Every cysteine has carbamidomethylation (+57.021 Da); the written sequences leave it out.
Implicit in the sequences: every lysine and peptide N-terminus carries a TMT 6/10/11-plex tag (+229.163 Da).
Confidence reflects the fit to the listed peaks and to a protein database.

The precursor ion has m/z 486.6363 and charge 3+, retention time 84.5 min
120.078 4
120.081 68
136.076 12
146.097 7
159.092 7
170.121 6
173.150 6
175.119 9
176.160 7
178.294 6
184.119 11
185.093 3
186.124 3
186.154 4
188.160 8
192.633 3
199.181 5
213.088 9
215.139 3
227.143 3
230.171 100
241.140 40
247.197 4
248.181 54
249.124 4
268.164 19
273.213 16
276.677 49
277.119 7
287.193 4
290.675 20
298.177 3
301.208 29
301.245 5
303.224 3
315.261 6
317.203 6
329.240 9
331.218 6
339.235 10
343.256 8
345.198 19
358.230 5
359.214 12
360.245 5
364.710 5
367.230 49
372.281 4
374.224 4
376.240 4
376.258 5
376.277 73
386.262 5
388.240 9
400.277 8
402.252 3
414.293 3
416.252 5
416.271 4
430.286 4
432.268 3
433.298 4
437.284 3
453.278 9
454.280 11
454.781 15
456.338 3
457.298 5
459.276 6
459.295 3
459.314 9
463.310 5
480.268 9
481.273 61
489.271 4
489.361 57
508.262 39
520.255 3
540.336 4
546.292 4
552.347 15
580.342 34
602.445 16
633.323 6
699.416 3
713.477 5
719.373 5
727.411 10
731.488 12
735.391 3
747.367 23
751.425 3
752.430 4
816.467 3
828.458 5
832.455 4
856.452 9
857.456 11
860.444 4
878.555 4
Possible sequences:
  HNVFEILK (0.99)
PTMs: only the fixed ones
Molecular formula: C63[13C]8H114N14[15N]2O16
Monoisotopic mass: 1456.8808 Da
Cleavages seen: 7 of 7
From protein: Protein mono-ADP-ribosyltransferase PARP9 (Parp9, Q8CAS9)
Protein positions: 69-76
Protein's organism: Mus musculus
Precursor neutral mass: 1456.887 Da
Peak annotations: F immonium (120.081), b1^2 (184.119), whole tag (230.171), b2^2 (241.140), int(FE-28) (249.124), int(FE) (277.119), b3^2 (290.675), a1 (339.235), b1 (367.230), y1 (376.277), a2 (453.278), b2 (481.273), int(VFEI) (489.271), y2 (489.361), a3 (552.347), b3 (580.342), y3 (602.445), a4 (699.416), y4-18 (713.477), b4 (727.411), y4 (731.488), a5 (828.458), b5 (856.452), y5 (878.555)

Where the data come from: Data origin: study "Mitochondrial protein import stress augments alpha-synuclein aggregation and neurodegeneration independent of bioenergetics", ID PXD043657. This one is from Mus musculus. Recorded for this sample: material: spinal cord, Triton X-100 insoluble fraction; extract: 0.5% Triton X-100 insoluble fraction. Proteins were cut into peptides with trypsin. Instrument | Orbitrap Fusion Lumos.